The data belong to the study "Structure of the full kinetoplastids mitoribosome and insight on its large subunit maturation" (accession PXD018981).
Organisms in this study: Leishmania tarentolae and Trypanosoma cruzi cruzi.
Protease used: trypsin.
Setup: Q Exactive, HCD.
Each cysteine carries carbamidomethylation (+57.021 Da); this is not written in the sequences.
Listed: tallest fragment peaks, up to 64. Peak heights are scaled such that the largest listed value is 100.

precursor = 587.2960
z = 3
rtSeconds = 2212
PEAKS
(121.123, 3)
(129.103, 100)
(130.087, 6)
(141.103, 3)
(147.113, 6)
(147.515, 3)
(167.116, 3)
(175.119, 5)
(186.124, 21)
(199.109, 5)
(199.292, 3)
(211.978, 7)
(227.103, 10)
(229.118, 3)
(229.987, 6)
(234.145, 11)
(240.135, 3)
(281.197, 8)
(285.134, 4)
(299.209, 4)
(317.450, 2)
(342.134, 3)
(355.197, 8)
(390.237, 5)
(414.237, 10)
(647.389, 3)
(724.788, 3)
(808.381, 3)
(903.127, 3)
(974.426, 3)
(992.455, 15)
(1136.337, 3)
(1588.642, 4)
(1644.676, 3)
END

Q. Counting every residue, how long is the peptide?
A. Length: 17 residues.

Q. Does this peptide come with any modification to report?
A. Negative.

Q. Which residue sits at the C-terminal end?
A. It is lysine (K).

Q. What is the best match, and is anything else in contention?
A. GKLDPEKPSDTSDGVSK (near certain)

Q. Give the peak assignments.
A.
y(1)-H2O 129.103
y(1)-NH3 130.087
b(3)-H2O 2+ 141.103
y(1) 147.113
b(2) 186.124
b(4)-NH3 2+ 199.109
y(2) 234.145
b(3)-H2O 281.197
b(3) 299.209
internal DPE 342.134
internal PEK 355.197
y(4) 390.237
b(4) 414.237
y(8) 808.381
y(10) 992.455

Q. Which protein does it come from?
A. Uncharacterized protein (LtaPh_2808600, A0A640KKI8, Leishmania tarentolae), residues 37 to 53.

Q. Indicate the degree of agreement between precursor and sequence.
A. Theory gives m/z 587.2951; the error is then +1.5 ppm.

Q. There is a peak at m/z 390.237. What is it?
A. m/z 390.237 is assigned as y(4), that is, the last 4 residues (GVSK), charge 1+.

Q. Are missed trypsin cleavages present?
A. 1 in total, after K2.